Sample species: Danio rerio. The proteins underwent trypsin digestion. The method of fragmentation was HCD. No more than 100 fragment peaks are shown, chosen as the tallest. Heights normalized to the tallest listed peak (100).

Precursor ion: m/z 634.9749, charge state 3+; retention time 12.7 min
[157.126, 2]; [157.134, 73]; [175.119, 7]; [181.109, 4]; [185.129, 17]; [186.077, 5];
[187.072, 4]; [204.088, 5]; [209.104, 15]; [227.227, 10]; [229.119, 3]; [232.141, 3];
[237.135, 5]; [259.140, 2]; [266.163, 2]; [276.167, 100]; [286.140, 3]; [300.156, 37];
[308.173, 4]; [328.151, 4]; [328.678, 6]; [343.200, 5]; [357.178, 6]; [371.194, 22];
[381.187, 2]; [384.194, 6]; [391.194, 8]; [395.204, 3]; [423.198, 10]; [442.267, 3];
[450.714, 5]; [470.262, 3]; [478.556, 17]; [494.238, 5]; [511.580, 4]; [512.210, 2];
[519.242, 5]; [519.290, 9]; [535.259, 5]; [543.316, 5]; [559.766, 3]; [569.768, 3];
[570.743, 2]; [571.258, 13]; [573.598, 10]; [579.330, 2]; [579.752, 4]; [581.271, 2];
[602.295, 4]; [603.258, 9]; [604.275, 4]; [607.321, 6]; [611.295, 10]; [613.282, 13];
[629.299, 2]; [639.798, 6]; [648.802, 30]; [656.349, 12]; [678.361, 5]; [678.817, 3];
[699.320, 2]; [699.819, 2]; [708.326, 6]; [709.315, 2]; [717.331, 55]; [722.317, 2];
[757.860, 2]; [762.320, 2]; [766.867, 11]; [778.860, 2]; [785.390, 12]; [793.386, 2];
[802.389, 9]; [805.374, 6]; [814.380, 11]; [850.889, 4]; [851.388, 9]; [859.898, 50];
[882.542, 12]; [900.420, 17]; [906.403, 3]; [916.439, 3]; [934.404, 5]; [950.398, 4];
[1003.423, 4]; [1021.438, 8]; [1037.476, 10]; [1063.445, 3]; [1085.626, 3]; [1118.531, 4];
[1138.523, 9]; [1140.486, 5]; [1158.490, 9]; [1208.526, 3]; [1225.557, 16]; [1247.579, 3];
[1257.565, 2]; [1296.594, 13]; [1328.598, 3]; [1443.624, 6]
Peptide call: AIDAVHASTHDEHKDTR (confident)
Monoisotopic mass: 1901.8980 Da | Mass error: +2.6 ppm | Cleavages seen: 16 of 16 | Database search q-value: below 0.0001 | Stretches of unproven order: none
Peak labels: 175.119 y1; 276.167 y2; 391.194 y3; 519.290 y4; 656.349 y5; 328.678 y5++; 785.390 y6; 900.420 y7; 450.714 y7++; 1037.476 y8; 519.242 y8++; 1138.523 y9; 569.768 y9++; 1225.557 y10; 613.282 y10++; 1296.594 y11; 648.802 y11++; 717.331 y12++; 766.867 y13++; 802.389 y14++; 535.259 y14+++; 859.898 y15++; 573.598 y15+++; 916.439 y16++; 611.295 y16+++; 185.129 b2; 300.156 b3; 371.194 b4; 470.262 b5; 607.321 b6; 678.361 b7; 1118.531 b11; 559.766 b11++; 1247.579 b12; 814.380 b15++; 259.140 y2-NH3; 384.194 y6-H2O++; 1208.526 y10-NH3; 604.275 y10-H2O++; 639.798 y11-H2O++; 708.326 y12-H2O++; 757.860 y13-H2O++; 793.386 y14-H2O++; 850.889 y15-H2O++; 851.388 y15-NH3++; 805.374 b15-H2O++; 157.134 a2; 343.200 a4; 442.267 a5; 579.330 a6; 629.299 p-NH3+++; 181.109 int(HA-CO); 187.072 int(DA); 209.104 int(HA); 229.119 int(ID); 237.135 int(VH); 266.163 int(HK); 286.140 int(DAV); 308.173 int(AVH); 381.187 int(HKD); 395.204 int(EHK); 423.198 int(DAVH)